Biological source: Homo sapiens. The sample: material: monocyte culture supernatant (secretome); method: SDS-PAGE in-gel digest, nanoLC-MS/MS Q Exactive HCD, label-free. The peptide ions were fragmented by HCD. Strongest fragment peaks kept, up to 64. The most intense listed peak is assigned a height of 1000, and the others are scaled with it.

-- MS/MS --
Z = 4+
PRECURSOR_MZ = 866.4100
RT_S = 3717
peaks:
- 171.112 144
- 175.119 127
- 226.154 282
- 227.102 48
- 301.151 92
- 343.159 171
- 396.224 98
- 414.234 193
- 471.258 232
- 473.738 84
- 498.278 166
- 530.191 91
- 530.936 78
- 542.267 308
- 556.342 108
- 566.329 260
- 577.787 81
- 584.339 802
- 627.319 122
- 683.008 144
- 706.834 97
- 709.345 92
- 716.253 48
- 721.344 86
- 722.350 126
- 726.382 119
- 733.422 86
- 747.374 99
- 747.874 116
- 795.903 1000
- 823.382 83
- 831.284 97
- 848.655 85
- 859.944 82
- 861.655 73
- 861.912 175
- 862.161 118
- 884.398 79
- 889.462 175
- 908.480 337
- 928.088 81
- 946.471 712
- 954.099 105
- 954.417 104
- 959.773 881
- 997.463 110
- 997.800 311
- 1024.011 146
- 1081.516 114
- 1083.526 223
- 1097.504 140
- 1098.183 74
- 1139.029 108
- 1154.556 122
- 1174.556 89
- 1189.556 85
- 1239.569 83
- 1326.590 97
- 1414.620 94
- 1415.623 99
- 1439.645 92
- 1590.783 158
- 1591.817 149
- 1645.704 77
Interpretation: [+42.0106]-AVDSGNDVTDIADDGC[+57.0215]PKPPEIAHGYVEHSVR, probable
Mods: acetylation on the N-terminus and carbamidomethylation on C16
Calculated mass: 3461.5794 Da
Precursor error: +9.1 ppm
Backbone bonds with an ion: 14 of 31
Explained peaks: y1 (175.119); PK internal (226.154); PE internal (227.102); y8²⁺ (473.738); y4 (498.278); y14³⁺ (530.936); y9²⁺ (542.267); y10²⁺ (577.787); y5 (627.319); y6-NH3 (709.345); y6 (726.382); y13²⁺ (747.374); y13²⁺ isotope (747.874); y14²⁺ (795.903); y15²⁺ (859.944); precursor-H2O⁴⁺ (861.912); precursor-H2O⁴⁺ isotope (862.161); y7 (889.462); y16²⁺ (908.480); y8 (946.471); y26³⁺ (959.773); y27³⁺ (997.800); y9 (1083.526); y10 (1154.556); y14 (1590.783)